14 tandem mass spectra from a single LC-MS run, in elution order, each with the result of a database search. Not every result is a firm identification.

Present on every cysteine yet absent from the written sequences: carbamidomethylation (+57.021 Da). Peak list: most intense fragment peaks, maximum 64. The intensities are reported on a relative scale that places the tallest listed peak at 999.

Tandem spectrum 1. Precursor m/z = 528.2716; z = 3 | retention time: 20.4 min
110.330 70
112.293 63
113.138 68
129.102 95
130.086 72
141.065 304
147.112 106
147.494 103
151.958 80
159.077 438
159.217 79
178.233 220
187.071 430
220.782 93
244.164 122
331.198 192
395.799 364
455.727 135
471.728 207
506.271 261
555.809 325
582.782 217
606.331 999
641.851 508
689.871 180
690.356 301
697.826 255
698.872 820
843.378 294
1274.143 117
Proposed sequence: GENATVNQRPANPSK (99%)
Peak annotations:
y1	147.11
y3	331.20
y9^2+	506.27
y10^2+	555.81
y11^2+	606.33
y12^2+	641.85
y13^2+	698.87
b2	187.07
y1-H2O	129.10
y1-NH3	130.09
y13-H2O^2+	689.87
y13-NH3^2+	690.36
a2	159.08

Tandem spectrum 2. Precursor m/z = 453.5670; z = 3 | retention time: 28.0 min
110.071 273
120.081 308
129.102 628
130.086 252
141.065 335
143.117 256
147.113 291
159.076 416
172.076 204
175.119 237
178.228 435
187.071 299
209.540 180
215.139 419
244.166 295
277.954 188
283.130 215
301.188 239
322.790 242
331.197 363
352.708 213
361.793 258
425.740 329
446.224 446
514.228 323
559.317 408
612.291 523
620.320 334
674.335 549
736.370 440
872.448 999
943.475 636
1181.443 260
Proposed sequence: ADTKAPTDIDSPK (99%)
Peak annotations:
y1	147.11
y2	244.17
y3	331.20
y4	446.22
y5	559.32
y6	674.34
y8	872.45
y9	943.48
b2	187.07
y1-H2O	129.10
y1-NH3	130.09
a2	159.08
internal TKA	301.19

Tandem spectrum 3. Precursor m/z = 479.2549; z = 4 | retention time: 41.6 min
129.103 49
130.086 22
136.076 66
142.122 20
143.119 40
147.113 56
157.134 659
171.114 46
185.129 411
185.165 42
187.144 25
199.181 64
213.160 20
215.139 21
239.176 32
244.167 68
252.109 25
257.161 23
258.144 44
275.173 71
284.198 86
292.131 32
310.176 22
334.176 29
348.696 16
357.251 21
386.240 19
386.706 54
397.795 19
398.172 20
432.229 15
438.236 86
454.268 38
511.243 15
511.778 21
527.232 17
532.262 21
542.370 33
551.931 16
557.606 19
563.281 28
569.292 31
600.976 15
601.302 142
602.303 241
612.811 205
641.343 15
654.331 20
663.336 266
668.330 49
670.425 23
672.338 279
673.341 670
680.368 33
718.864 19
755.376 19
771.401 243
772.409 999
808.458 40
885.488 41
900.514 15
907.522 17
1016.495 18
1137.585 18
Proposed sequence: LINHYMNQETQGKLPK (90%)
Peak annotations:
y1	147.11
y2	244.17
y3	357.25
y5	542.37
y6	670.43
y7^2+	386.24
y8	900.51
y12^2+	718.86
y14^3+	563.28
y15^3+	600.98
b5	641.34
y1-H2O	129.10
y1-NH3	130.09
a2	199.18
imm Y	136.08
Further peaks fit a co-eluting peptide: ALVAYYQK/2 at m/z 478.27, with b2 185.13, y2 275.17, b3 284.20, y3 438.24, y4 601.30, y5 672.34, y6 771.40

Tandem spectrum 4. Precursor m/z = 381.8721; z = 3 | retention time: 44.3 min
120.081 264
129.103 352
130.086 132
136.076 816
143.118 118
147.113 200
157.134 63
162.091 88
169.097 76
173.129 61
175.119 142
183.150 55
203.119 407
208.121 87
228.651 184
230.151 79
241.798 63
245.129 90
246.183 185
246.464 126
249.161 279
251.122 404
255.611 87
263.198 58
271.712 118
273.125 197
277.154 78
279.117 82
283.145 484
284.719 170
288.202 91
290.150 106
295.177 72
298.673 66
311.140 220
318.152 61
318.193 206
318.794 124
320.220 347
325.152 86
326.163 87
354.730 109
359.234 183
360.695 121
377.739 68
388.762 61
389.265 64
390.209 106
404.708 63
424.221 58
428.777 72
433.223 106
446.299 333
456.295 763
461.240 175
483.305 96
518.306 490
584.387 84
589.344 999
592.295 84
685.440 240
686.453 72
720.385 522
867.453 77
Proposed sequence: IYFMAGASRK (99%)
Peak annotations:
y1	147.11
y5	518.31
y6	589.34
y6^2+	295.18
y7	720.39
y7^2+	360.70
y8	867.45
b2	277.15
b3	424.22
y1-H2O	129.10
y1-NH3	130.09
a2	249.16
imm F	120.08
imm Y	136.08

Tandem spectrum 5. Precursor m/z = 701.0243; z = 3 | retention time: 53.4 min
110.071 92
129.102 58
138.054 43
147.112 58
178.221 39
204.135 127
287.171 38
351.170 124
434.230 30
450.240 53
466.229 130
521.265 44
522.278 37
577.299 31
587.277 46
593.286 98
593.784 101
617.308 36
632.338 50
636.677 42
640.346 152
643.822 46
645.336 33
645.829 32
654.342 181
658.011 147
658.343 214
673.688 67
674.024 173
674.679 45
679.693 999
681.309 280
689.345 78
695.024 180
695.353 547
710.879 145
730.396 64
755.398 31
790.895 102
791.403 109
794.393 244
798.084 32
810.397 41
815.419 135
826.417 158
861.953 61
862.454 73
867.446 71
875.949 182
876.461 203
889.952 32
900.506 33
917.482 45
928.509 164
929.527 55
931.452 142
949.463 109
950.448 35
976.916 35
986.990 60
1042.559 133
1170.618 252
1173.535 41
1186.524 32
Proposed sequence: ELRESSLLNQHICAVM(ox)GK (99%)
Peak annotations:
y1	147.11
y2	204.14
y3	351.17
y4	450.24
y6	681.31
y7	794.39
y8	931.45
y8^2+	466.23
y10	1173.54
y10^2+	587.28
y11^2+	643.82
y17^3+	658.01
b7	815.42
b8	928.51
b9	1042.56
b10	1170.62
b11^2+	654.34
b12^2+	710.88
b13^2+	790.90
b14^2+	826.42
b15^2+	875.95
b16^2+	949.46
y1-H2O	129.10
y3-CH4SO	287.17
y6-CH4SO	617.31
y7-CH4SO	730.40
y8-CH4SO^2+	434.23
b10-NH3^2+	577.30
b11-H2O^2+	645.34
b11-NH3^2+	645.83
b15-NH3^2+	867.45
p-CH4SO^3+	679.69
p-H2O^3+	695.02
p-NH3^3+	695.35
imm H	110.07
y17^3+ isotope	658.34
b13^2+ isotope	791.40

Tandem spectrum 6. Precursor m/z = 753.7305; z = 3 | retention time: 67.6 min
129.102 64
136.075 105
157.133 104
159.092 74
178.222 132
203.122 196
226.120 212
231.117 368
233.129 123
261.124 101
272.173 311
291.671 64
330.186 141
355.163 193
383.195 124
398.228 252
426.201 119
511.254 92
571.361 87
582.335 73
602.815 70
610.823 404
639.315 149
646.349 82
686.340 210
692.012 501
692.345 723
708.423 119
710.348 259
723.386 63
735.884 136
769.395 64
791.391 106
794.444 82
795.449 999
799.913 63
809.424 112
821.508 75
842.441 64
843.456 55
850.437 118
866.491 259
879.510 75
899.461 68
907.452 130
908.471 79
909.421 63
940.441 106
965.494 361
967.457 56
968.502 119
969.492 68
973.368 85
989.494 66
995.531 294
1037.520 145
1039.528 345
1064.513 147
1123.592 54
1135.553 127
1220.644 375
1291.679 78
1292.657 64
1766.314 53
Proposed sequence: MVVPGLDGAQAPQEAPQQGLPR (90%)
Peak annotations:
y2	272.17
y7	795.45
y7^2+	398.23
y8	866.49
y9	995.53
y10	1123.59
y11	1220.64
y11^2+	610.82
y12	1291.68
y12^2+	646.35
y19^2+	965.49
b2	231.12
b3	330.19
b8	769.40
b11	1039.53
a2	203.12
internal PQ	226.12
internal PQE	355.16
internal PGLD	383.20
internal APQE	426.20
internal PGLDGA	511.25

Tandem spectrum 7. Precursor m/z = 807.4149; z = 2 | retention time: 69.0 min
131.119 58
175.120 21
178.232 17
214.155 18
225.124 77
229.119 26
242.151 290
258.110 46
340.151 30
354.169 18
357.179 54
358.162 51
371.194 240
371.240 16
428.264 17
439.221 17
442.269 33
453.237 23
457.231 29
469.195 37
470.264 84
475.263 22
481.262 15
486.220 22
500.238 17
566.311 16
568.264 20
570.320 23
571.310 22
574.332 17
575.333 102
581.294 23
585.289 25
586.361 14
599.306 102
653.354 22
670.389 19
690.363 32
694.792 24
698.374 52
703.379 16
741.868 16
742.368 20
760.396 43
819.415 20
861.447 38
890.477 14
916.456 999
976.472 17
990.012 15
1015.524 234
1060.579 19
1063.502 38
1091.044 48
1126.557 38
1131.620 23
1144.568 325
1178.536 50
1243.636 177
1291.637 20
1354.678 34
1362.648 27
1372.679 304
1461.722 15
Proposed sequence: LQEVEVPEDFGPVR (99%)
Peak annotations:
y1	175.12
y3	371.24
y4	428.26
y5	575.33
y6	690.36
y8	916.46
y9	1015.52
y10	1144.57
y11	1243.64
y12	1372.68
b2	242.15
b3	371.19
b4	470.26
b5	599.31
b6	698.37
y10-H2O	1126.56
y12-H2O	1354.68
y13-H2O^2+	741.87
b2-NH3	225.12
b3-NH3	354.17
b4-NH3	453.24
b5-H2O	581.29
a2	214.16
a4	442.27
a5	571.31
internal EV	229.12
internal QE	258.11
internal EVE-H2O	340.15
internal EVE	358.16
internal EVEV	457.23
internal QEVE	486.22
y13-H2O^2+ isotope	742.37
Further peaks fit a co-eluting peptide: IQDSPVAHLVAIDSDTGEVTAQR/3 at m/z 808.08, with b3 357.18, y4 475.26, y5 574.33, y6 703.38, y7 760.40, y8 861.45, y9 976.47, b10 1060.58, y10 1063.50, b11 1131.62, y11 1178.54, y13 1362.65, y14 1461.72

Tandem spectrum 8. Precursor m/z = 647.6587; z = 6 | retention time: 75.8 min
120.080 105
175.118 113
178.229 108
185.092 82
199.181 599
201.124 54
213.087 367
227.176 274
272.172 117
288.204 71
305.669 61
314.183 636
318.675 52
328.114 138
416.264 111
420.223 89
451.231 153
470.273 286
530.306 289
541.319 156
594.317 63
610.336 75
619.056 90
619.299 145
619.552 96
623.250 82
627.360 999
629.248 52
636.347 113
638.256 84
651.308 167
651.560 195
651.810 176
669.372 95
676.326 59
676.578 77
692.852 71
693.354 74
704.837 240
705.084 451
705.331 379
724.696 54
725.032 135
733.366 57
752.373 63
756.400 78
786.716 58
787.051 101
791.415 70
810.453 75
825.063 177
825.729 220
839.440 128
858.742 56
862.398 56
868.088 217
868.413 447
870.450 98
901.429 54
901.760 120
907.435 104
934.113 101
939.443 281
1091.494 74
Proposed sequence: ILPSVSHKPFEFIDQGHITHNWDEVDPDPNQLR (60%)
Peak annotations:
y1	175.12
y2	288.20
y3	416.26
y4	530.31
y5	627.36
y5^2+	314.18
y7	839.44
y7^2+	420.22
b2	227.18
y5-NH3	610.34
y5-NH3^2+	305.67
a2	199.18
internal DPD	328.11
internal PSVSHK	636.35
imm F	120.08

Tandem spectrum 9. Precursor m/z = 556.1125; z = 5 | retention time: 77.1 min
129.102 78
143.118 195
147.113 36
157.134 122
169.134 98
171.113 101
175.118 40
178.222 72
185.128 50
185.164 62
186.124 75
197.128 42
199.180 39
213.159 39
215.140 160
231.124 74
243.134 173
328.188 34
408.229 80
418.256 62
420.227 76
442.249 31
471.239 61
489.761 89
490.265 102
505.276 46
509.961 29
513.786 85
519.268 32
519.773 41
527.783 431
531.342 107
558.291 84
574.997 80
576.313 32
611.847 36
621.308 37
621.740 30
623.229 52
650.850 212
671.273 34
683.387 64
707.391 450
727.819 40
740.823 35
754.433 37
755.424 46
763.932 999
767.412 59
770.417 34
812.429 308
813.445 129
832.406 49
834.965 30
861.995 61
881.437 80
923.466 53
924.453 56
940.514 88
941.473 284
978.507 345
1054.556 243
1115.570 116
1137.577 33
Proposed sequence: IEEIRLEGNPVILGKHPNSFICLK (99%)
Peak annotations:
y1	147.11
y3	420.23
y6	767.41
y8	978.51
y8^2+	489.76
y9	1115.57
y9^2+	558.29
y11^2+	650.85
y12^2+	707.39
y13^2+	763.93
y15^2+	862.00
y15^3+	575.00
b2	243.13
b7^2+	442.25
b8	940.51
b9	1054.56
b9^2+	527.78
b10^2+	576.31
y1-H2O	129.10
y13-NH3^2+	755.42
b9-NH3^2+	519.27
a2	215.14
internal LG-CO	143.12
internal PV-CO	169.13
internal LG	171.11
internal VI-CO	185.16
internal GK	186.12
internal PV	197.13
internal VI	213.16
y8^2+ isotope	490.27
b9-NH3^2+ isotope	519.77

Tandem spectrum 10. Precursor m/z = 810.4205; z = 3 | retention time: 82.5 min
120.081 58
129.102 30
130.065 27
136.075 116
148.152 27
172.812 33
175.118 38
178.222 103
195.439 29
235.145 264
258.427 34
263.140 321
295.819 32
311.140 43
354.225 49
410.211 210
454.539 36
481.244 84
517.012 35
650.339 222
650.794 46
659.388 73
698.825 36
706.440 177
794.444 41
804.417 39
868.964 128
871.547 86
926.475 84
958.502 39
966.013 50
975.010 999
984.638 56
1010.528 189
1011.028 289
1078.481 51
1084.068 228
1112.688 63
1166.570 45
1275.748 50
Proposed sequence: VYFAPDGSSTEYGAILVEINKR (99%)
Peak annotations:
y1	175.12
y5	659.39
y7	871.55
y8	984.64
y10	1112.69
y11	1275.75
y16^2+	868.96
y17^2+	926.48
y18^2+	975.01
y19^2+	1010.53
y20^2+	1084.07
b2	263.14
b3	410.21
b4	481.24
y18-H2O^2+	966.01
a2	235.15
p-H2O^3+	804.42
internal YF	311.14
imm F	120.08
imm Y	136.08
y19^2+ isotope	1011.03

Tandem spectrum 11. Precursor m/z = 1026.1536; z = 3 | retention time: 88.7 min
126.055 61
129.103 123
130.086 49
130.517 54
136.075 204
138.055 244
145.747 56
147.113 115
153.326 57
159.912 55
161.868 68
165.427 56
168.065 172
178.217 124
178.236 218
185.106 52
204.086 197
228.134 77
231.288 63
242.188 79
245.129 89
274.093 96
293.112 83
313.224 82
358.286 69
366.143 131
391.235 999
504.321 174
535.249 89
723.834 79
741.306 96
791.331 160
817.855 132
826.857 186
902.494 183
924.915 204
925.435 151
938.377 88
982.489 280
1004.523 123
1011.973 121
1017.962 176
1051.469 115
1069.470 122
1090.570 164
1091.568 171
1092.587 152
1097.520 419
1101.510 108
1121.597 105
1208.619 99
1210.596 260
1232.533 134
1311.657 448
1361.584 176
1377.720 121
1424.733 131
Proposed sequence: TDCHAGVGGTIYEYGALTIDGEEYIPFK (99%)
Peak annotations:
y1	147.11
y3	391.24
y4	504.32
y8	982.49
y9	1097.52
y10	1210.60
y11	1311.66
y12	1424.73
b5^2+	293.11
b7	741.31
b11	1069.47
b11^2+	535.25
b12	1232.53
b13	1361.58
b15^2+	791.33
b16^2+	826.86
y1-H2O	129.10
y1-NH3	130.09
b10-H2O	938.38
b11-H2O	1051.47
b16-H2O^2+	817.86
b18-H2O^2+	924.92
internal AGV	228.13
internal PF	245.13
imm Y	136.08

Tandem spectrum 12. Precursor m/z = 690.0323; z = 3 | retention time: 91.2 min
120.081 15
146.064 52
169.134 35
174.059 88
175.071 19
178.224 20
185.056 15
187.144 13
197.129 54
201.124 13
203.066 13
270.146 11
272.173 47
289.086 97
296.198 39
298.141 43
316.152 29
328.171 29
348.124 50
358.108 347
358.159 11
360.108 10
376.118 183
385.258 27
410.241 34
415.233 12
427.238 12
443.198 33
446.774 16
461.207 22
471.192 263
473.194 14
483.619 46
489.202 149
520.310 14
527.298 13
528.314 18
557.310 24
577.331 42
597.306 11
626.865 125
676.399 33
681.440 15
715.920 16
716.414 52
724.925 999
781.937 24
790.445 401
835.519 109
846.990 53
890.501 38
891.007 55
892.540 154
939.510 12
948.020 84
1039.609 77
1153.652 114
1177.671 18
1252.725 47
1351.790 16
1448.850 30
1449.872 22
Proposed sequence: (ac)-MDSLMPVVNFGPGPAKLPR (99%)
Peak annotations:
y2	272.17
y3	385.26
y6	681.44
y8	835.52
y9	892.54
y9^2+	446.77
y10	1039.61
y10^2+	520.31
y11	1153.65
y11^2+	577.33
y12	1252.73
y12^2+	626.87
y13	1351.79
y13^2+	676.40
y14	1448.85
y14^2+	724.93
y15^2+	790.45
y16^2+	846.99
y17^2+	890.50
y18^2+	948.02
b1	174.06
b2	289.09
b3	376.12
b4	489.20
y14-NH3^2+	716.41
y15-NH3^2+	781.94
y18-NH3^2+	939.51
b3-H2O	358.11
b4-H2O	471.19
a1	146.06
a3	348.12
a4	461.21
internal PV-CO	169.13
internal DS-CO	175.07
internal DS-H2O	185.06
internal PV	197.13
internal SL	201.12
internal DS	203.07
internal PVV	296.20
internal DSL-H2O	298.14
internal DSL	316.15
internal MPV	328.17
internal PVVN	410.24
internal MPVV	427.24
internal PVVNF	557.31
imm F	120.08
y17^2+ isotope	891.01

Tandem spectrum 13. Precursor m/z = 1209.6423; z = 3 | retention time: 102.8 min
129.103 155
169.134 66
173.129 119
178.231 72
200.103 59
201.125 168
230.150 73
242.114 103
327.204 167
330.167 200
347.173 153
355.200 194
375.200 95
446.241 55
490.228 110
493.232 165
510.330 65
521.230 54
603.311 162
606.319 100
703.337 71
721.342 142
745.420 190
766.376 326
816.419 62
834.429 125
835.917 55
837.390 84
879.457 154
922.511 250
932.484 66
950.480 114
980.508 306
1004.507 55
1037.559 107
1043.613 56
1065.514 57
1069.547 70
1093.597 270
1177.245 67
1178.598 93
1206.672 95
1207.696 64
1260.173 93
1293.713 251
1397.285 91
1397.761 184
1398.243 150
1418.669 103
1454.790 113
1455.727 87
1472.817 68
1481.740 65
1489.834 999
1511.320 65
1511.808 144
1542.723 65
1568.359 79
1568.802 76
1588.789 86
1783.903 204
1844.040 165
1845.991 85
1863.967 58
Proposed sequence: SLEYLDLSFNQMTKLPSGLPVSLLTLYLDNNK (99%)
Peak annotations:
y3	375.20
y4	490.23
y5	603.31
y6	766.38
y7	879.46
y8	980.51
y9	1093.60
y10	1206.67
y11	1293.71
y13	1489.83
y13^2+	745.42
y17	1844.04
y17^2+	922.51
y27^2+	1511.32
b2	201.13
b3	330.17
b4	493.23
b5	606.32
b6	721.34
b7	834.43
b13	1542.72
b14^2+	835.92
b15	1783.90
b19^2+	1069.55
y1-H2O	129.10
y13-NH3	1472.82
b6-H2O	703.34
b7-H2O	816.42
a2	173.13
internal TK	230.15
internal PSG	242.11
internal LPSG	355.20
internal PVSLL	510.33
internal EYLD	521.23

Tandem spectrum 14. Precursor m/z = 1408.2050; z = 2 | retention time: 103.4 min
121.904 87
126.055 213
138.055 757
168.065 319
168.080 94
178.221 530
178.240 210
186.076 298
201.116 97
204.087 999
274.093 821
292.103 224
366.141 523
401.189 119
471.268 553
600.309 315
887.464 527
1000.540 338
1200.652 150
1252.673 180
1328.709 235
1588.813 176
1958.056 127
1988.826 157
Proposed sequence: VFQSSSNYAENFIQSIISTVEPAQR (90%)
Peak annotations:
y4	471.27
y5	600.31
y8	887.46
y9	1000.54
y11	1200.65
y12	1328.71

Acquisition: The sample was digested using trypsin. The instrument was Orbitrap Fusion Lumos, and the fragmentation method was HCD.